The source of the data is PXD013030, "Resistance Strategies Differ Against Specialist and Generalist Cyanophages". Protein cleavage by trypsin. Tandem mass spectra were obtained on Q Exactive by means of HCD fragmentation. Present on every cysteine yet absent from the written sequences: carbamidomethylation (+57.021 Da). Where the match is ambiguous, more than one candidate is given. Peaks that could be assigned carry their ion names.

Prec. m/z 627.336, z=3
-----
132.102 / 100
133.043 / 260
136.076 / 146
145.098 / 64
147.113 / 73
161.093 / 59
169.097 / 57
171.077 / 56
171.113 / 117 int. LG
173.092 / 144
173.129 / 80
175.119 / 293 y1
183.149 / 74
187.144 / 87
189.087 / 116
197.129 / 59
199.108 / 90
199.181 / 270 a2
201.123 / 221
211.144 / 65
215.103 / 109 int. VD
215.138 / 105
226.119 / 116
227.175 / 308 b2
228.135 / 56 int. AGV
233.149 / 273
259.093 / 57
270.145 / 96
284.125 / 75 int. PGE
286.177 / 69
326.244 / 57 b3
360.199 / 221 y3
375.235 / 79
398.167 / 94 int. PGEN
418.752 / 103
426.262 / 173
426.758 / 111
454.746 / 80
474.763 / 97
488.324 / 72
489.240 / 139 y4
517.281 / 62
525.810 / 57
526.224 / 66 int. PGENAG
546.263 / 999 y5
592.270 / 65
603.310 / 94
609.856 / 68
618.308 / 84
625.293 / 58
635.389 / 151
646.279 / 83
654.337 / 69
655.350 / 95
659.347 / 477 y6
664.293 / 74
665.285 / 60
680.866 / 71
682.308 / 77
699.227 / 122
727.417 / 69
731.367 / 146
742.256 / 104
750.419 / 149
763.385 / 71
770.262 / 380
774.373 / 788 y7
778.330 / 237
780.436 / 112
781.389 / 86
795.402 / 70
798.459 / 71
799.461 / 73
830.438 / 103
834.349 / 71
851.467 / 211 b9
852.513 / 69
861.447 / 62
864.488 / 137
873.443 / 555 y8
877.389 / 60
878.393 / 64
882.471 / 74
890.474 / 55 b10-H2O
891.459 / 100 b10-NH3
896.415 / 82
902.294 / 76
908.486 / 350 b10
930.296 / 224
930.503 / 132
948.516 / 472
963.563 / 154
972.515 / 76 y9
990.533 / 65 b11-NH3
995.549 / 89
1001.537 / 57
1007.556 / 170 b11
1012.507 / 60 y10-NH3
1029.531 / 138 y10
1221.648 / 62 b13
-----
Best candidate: ILVGPGENAGVVDLGEGQR (0.99)
PTMs: none | Elemental formula: C80H134N24O28 | Calculated monoisotopic mass: 1878.9799 Da | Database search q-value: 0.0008 | Observed mass: 1878.986 Da